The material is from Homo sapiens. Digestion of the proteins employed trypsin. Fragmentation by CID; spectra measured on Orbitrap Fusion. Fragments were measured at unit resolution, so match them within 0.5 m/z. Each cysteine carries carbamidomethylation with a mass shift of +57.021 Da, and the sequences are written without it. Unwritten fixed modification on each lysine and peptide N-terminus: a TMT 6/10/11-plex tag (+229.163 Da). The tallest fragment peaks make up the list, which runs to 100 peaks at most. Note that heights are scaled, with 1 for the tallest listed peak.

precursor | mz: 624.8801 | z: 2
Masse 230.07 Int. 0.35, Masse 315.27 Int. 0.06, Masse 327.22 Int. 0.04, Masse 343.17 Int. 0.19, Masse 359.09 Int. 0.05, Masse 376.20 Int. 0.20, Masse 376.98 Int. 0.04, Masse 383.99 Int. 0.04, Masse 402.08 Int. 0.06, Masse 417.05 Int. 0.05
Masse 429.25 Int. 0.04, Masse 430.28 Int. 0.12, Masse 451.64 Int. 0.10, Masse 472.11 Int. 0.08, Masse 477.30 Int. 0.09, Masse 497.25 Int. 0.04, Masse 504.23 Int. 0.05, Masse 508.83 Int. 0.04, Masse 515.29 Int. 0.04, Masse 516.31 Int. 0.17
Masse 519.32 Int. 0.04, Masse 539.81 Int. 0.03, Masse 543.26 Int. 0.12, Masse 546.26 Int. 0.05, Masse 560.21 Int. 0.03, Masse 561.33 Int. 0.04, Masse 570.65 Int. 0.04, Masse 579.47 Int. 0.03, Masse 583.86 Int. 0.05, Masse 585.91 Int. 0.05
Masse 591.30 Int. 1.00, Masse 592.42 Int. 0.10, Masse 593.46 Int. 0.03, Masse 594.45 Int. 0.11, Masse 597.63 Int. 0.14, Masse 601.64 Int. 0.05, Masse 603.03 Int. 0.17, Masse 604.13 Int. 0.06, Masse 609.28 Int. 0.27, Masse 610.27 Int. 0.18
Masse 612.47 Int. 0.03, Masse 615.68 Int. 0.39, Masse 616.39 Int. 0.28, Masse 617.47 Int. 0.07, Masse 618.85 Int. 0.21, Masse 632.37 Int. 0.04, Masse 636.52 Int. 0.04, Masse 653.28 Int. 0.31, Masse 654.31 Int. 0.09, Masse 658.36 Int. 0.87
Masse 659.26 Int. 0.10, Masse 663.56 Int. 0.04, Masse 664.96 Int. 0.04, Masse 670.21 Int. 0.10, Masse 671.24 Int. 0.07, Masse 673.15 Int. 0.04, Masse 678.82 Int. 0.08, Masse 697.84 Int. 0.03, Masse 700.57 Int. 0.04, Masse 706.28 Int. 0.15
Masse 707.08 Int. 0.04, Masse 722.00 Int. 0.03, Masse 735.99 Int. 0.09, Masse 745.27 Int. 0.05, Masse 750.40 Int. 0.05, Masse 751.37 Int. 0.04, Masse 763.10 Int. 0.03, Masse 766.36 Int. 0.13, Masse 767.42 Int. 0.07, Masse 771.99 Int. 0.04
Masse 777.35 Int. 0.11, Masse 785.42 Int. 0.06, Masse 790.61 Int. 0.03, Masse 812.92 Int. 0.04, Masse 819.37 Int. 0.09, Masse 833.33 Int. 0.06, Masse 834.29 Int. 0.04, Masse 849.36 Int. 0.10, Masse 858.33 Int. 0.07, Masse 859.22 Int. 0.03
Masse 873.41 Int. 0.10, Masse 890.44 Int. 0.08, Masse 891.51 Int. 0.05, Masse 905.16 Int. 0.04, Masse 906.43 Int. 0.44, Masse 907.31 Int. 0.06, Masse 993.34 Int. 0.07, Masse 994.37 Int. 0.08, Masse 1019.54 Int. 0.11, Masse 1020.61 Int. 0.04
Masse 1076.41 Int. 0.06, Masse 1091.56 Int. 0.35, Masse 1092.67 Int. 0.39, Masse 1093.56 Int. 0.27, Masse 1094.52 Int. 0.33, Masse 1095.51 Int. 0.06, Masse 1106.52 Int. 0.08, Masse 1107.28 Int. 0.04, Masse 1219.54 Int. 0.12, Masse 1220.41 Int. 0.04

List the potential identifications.
LSLDNTK [0.99]

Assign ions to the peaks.
m/z 376.20: y1
m/z 477.30: y2
m/z 591.30: y3
m/z 706.28: y4
m/z 819.37: y5
m/z 906.43: y6
m/z 343.17: b1
m/z 430.28: b2
m/z 543.26: b3
m/z 658.36: b4
m/z 873.41: b6
m/z 315.27: a1
m/z 515.29: a3
m/z 615.68: parent-H2O++
m/z 592.42: y3 M+1
m/z 659.26: b4 M+1
m/z 907.31: y6 M+1

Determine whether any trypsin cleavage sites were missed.
No missed cleavages.

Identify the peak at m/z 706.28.
m/z 706.28 is y4: the last 4 residues (DNTK), charge 1+.

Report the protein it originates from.
Reticulon-4 (RTN4, Q9NQC3), residues 805 to 811.

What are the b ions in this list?
b1, b2, b3, b4 and b6.